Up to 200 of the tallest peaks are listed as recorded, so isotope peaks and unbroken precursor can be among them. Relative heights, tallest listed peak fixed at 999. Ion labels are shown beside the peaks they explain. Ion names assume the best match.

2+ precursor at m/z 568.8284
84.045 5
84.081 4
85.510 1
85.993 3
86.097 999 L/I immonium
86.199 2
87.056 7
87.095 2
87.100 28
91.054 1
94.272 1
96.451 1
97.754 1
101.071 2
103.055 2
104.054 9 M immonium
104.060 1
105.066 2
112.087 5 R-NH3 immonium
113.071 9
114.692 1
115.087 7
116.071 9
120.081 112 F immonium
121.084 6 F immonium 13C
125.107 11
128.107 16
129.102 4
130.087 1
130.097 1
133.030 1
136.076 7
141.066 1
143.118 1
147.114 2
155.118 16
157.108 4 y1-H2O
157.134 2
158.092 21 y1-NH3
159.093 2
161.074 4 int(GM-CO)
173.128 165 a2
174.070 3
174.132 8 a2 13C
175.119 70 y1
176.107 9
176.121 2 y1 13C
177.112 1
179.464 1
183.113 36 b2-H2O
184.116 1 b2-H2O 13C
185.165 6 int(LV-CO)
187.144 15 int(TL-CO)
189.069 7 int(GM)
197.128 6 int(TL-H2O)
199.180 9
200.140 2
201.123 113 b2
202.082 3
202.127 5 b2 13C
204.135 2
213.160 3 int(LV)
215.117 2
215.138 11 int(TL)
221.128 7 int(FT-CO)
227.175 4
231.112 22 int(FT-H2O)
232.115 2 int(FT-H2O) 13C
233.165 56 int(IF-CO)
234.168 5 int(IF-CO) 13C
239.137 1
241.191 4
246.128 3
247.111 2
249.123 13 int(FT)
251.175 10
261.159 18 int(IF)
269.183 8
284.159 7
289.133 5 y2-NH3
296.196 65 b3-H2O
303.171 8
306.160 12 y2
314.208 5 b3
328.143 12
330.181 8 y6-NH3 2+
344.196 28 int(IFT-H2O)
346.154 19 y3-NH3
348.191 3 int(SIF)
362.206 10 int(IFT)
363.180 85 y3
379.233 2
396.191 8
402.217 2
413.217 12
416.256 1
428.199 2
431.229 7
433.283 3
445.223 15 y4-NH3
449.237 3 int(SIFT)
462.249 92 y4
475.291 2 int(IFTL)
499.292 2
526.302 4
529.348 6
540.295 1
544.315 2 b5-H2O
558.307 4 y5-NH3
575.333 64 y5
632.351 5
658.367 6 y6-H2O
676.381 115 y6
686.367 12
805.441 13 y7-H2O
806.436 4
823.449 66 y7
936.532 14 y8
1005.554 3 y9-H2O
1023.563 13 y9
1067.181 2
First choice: ISIFTLVGMR
Reliability: 99%
Elemental formula: C52H89N13O13S | Precursor error: -0.1 ppm | Matched intensity: 88% | Cleavages seen: 9 of 9 | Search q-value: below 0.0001 | Protein: Flotillin-like protein FloA (floA, A0A0B6AU39) | Protein positions: 41-50

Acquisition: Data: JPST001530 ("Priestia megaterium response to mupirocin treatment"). Sample species: Priestia megaterium NBRC 15308 = ATCC 14581. The study examines the expression of two isoleucyl-tRNA synthetase genes (ileS1, constitutive; ileS2, stress-induced and conferring mupirocin resistance) in Priestia megaterium. Cells were grown under control conditions and with mupirocin, and their proteomes were analysed. Sample details: strain: NBRC 15308 (ATCC 14581). Digestion protease: trypsin. The peptides were measured on Q Exactive.